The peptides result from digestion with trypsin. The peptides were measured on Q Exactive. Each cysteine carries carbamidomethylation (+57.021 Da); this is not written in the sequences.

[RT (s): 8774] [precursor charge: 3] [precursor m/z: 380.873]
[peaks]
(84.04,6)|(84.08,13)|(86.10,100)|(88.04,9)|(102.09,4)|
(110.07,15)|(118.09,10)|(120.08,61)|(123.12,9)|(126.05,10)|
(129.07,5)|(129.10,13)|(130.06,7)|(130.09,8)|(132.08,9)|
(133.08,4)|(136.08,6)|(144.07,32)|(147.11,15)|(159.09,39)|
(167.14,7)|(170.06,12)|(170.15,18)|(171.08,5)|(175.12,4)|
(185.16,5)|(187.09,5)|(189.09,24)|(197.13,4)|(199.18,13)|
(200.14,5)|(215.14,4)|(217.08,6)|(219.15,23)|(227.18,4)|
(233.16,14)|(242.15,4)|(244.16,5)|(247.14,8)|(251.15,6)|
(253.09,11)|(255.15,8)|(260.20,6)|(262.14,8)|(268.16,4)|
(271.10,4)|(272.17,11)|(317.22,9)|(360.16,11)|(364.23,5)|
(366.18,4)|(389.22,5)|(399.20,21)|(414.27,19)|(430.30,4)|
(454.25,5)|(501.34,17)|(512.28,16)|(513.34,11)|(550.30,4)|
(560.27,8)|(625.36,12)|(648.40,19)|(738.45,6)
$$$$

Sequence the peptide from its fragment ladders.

A neutral mass of 1139.597 Da follows from the precursor at m/z 380.873 with charge 3+.

y ladder as read from the C-terminus, with water plus a proton (19.018) as the base:
y1 147.11: +128.09 = K
y2 262.14: +115.03 = D
y3 399.20: +137.06 = H
y4 512.28: +113.08 = L/I
y5 625.36: +113.08 = L/I
y6 738.45: +113.09 = L/I
MH+ minus the last y ion: 402.15 = an unassigned stretch

Partial sequence: [402.15]LLLHDK. Each L may be isoleucine.

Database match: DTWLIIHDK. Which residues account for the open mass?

The gap of 402.15 is DTW, calculated 402.154.
Its calculated mass is 1139.598 Da, and the precursor gives 1139.597.

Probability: 99%
Ion assignments:
imm L/I	86.10
imm W	159.09
a2+	189.09
y3+	399.20
y4+	512.28
y1+	147.11
imm H	110.07
y1-H2O+	129.10
imm K-NH3	84.08
y5+	625.36
a1+	88.04
y2+	262.14
y1-NH3+	130.09
y6+	738.45
b2+	217.08
int IIH	364.23
y7-NH3++	454.25
int IHD	366.18